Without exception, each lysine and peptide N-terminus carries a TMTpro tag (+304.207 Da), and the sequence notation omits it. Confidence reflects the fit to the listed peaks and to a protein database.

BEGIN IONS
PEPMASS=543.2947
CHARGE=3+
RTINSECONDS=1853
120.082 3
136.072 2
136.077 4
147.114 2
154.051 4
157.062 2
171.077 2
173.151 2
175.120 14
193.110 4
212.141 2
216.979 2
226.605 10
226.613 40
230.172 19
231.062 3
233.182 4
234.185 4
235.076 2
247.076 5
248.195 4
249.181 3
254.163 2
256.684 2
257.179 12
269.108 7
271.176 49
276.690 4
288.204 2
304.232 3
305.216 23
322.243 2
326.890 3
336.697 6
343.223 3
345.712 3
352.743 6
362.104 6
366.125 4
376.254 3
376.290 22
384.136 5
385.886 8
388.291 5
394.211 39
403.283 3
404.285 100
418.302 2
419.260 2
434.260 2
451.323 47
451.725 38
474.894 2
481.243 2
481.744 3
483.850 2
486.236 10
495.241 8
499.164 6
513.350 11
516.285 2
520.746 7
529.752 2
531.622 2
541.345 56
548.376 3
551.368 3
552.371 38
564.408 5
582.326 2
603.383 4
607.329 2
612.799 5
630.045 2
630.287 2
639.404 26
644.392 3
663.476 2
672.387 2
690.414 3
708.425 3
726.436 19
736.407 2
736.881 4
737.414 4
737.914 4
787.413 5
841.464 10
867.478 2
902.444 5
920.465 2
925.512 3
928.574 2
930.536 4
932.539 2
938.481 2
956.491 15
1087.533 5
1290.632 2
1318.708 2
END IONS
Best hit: VHMDDSSTK
Probability correct: 0.99
Other candidates: n/a
Molecular formula: C56[13C]14H116N14[15N]4O23S
Calculated mass: 1626.8533 Da
Precursor error: +5.5 ppm
Matched intensity: 68%
Bonds covered: 8 of 8
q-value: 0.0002
Protein match: Amyloid beta A4 precursor protein-binding family B member 1-interacting protein (Apbb1ip, Q8R5A3)
Position in protein: 185-193
Taxon: Mus musculus
Measured neutral mass: 1626.862 Da
Residues whose order the peaks leave open: none
Annotation:
* 231.06 = internal-DD
* 247.08 = internal-MD
* 269.11 = internal-HM
* 271.18 = b(2)²⁺
* 276.69 = y(2)²⁺
* 305.22 = cleaved tag
* 336.70 = b(3)²⁺
* 362.10 = internal-MDD
* 376.29 = a(1)
* 384.14 = internal-HMD
* 394.21 = b(4)²⁺
* 404.29 = b(1)
* 451.32 = y(1)
* 451.73 = b(5)²⁺
* 486.24 = b(6)-H2O²⁺
* 495.24 = b(6)²⁺
* 499.16 = internal-HMDD
* 513.35 = a(2)
* 529.75 = b(7)-H2O²⁺
* 541.35 = b(2)
* 552.37 = y(2)
* 612.80 = y(8)²⁺
* 639.40 = y(3)
* 644.39 = a(3)
* 672.39 = b(3)
* 708.43 = y(4)-H2O
* 726.44 = y(4)
* 787.41 = b(4)
* 841.46 = y(5)
* 902.44 = b(5)
* 938.48 = y(6)-H2O
* 956.49 = y(6)
* 1087.53 = y(7)

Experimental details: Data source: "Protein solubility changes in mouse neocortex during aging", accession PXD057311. The sample was obtained from Mus musculus. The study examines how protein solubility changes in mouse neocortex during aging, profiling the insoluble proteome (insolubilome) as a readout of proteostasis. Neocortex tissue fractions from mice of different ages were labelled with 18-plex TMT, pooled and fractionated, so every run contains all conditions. Sample conditions: run type: fraction series; material: neocortex; fraction: basic pH fraction 64. The protein sample was treated with trypsin for digestion. Run on Orbitrap Exploris 480, fragmented with HCD.